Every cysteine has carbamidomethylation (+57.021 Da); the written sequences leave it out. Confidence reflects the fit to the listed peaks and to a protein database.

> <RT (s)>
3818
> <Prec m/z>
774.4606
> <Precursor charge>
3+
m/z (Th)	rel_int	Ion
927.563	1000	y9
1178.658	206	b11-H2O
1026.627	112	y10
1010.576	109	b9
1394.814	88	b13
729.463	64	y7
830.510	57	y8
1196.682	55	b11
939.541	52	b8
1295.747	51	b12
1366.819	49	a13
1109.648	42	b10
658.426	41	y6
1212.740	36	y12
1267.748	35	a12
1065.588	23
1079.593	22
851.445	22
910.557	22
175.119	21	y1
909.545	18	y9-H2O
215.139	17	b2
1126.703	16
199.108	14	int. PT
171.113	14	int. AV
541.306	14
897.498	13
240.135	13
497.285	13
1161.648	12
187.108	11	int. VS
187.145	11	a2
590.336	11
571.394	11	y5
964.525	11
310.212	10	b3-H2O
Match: LTIQNR(me)QAAVSVVPTASALVIR
Certainty: 0.85
PTMs: methylation on R6 | Elemental formula: C102H181N31O30 | Mass error: +0.4 ppm | Matched intensity: 92% | Bond coverage: 12 of 21 | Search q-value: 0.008 | Source protein: 60S ribosomal protein L12 (SMACR_04007, A0A8S8ZKE5) | Taxon: Sordaria macrospora | Order not fixed by the main ion series: L1-T2, I3-A8, A18-I21

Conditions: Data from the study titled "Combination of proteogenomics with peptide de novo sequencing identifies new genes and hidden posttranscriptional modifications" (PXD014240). The sample under study is from Sordaria macrospora. Sample conditions: strain: R19027 (wild type); genotype: wild type; genome: PRJNA391581; material: mycelium; time: 7 days; medium: BMM liquid medium; method: trypsin digestion, pH 8. Peptides were generated by digestion with trypsin.